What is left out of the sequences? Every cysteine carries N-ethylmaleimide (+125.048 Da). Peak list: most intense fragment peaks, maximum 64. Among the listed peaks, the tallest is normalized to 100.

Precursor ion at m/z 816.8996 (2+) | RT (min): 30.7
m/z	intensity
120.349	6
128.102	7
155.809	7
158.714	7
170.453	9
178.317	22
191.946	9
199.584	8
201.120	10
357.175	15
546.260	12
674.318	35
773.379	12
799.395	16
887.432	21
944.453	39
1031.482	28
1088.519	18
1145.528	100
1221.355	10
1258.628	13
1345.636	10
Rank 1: LSSSLGGSGGGVGAGGEQR (firm)
Molecular formula: C64H109N23O27; Theoretical neutral mass: 1631.7863 Da; Precursor error: -1.0 ppm; Backbone bonds with an ion: 11 of 18; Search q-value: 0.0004; Measured neutral mass: 1631.785 Da; Order not shown by the fragments: L1-S2, G13-A14, G15-R19
Identified fragments:
  201.120 b2
  357.175 b4-H2O
  546.260 y5
  674.318 y7
  773.379 y8
  887.432 y10
  944.453 y11
  1031.482 y12
  1088.519 y13
  1145.528 y14
  1258.628 y15
  1345.636 y16

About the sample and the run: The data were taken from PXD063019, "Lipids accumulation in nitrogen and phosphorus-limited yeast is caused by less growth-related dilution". The study covers Yarrowia lipolytica and Rhodotorula toruloides. Experimental condition: strain: IFO0880; material: cells; method: label-free data-dependent acquisition, Orbitrap Fusion Lumos. Proteolysis was carried out with trypsin. Note that fragmentation was by HCD.